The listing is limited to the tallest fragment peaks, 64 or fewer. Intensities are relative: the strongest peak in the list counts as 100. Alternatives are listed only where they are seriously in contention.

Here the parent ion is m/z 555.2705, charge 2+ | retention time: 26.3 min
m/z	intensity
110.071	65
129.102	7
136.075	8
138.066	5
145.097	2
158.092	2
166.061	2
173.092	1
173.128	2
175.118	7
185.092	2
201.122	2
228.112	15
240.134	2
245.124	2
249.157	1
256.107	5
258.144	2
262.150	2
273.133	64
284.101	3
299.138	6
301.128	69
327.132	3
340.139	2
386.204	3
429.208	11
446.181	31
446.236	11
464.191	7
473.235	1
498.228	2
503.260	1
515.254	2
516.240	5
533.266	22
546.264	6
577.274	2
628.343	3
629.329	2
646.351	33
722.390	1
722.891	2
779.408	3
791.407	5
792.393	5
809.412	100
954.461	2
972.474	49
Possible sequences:
#1 HYYISPSSR	almost certain, 99%
Monoisotopic mass: 1108.5302 Da
Intensity explained: 90%
Peak labels:
175.12	y1
262.15	y2
446.24	y4
533.27	y5
646.35	y6
809.41	y7
972.47	y8
301.13	b2
464.19	b3
577.27	b4
158.09	y1-NH3
245.12	y2-NH3
429.21	y4-NH3
515.25	y5-H2O
516.24	y5-NH3
628.34	y6-H2O
629.33	y6-NH3
791.41	y7-H2O
792.39	y7-NH3
954.46	y8-H2O
446.18	b3-H2O
273.13	a2
546.26	p-H2O++
173.13	int. IS-CO
185.09	int. SP
201.12	int. IS
299.14	int. YY-CO
327.13	int. YY
110.07	imm. H
136.08	imm. Y

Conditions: This sample is of Homo sapiens origin. The fragmentation method was HCD.